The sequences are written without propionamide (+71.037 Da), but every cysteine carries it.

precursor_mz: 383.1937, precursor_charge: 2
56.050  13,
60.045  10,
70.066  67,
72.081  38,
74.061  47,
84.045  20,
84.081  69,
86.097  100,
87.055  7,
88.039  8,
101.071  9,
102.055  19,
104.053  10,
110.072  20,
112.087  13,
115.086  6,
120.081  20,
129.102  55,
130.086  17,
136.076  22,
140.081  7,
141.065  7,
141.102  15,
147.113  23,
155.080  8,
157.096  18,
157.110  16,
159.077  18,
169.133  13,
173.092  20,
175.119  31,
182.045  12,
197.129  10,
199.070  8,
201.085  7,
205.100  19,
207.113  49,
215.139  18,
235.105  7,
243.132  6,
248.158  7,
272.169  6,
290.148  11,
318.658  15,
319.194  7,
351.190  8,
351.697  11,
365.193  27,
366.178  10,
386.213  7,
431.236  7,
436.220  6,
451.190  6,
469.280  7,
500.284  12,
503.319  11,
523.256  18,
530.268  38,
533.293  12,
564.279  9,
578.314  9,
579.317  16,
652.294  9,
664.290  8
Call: LESMSAK
Conf.: 95%
Formula: C31H56N8O12S
Monoisotopic mass: 764.3738 Da
Precursor mass error: -1.3 ppm
Intensity explained: 33%
Bond coverage: 4 of 6
Protein match: Fanconi anemia group D2 protein (FANCD2, Q9BXW9)
Protein positions: 771-777
Explained peaks:
imm(S): 60.045
imm(E-H2O): 84.045
imm(K-NH3): 84.081
imm(L/I): 86.097
imm(E): 102.055
imm(M): 104.053
y1-H2O+: 129.102
y1-NH3+: 130.086
y1+: 147.113
a2+: 215.139
b2+: 243.132
y4+: 436.220
y5+: 523.256
y6+: 652.294

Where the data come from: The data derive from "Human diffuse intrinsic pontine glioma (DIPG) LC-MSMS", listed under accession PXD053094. Sampled organism(s): Homo sapiens. The sample: material: anti-Flag immunoprecipitate from whole-cell lysate; extract: Flag affinity pull-down, SDS-PAGE gel bands. Cleaved with trypsin. MS2 spectra: HCD, acquired on Q Exactive HF.